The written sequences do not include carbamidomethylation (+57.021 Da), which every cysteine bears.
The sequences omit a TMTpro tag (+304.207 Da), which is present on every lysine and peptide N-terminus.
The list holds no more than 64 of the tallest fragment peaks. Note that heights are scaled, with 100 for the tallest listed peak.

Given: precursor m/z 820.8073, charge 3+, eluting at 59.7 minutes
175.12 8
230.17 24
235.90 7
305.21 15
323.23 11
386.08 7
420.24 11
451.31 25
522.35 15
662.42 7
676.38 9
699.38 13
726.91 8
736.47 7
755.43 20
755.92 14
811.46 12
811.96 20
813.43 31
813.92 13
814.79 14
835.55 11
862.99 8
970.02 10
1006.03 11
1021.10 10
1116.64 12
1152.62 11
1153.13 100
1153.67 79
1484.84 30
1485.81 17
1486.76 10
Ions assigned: 451.31 is y1 +K; 522.35 is y2 +A; 736.47 is y4 +TL; 835.55 is y5 +V; 1021.10 is y13^2+; 420.24 is b1 +D; 699.38 is b7^2+; 755.92 is b8^2+ +L; 813.43 is b9^2+ +D; 862.99 is b10^2+ +V; 970.02 is b12^2+ +TL; 814.79 is p-H2O^3+; 305.21 is intact tag
ID: DMESPTKLDVTLAK (0.99)
Formula: C90[13C]21H189N19[15N]6O33S
Error: -5.1 ppm
Share of listed intensity explained: 31%
Bonds covered: 7 of 13
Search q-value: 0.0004
Protein's organism: Homo sapiens
Observed mass: 2459.400 Da
Order not fixed by the main ion series: M2-K7, T11-L12

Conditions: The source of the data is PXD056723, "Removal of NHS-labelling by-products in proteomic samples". Organisms in this study: Homo sapiens and Bos taurus. Recorded for this sample: strain: Expi293; material: cell line tryptic peptides; treatment: Tris quench. Digest: trypsin. These are HCD spectra acquired on Orbitrap Ascend.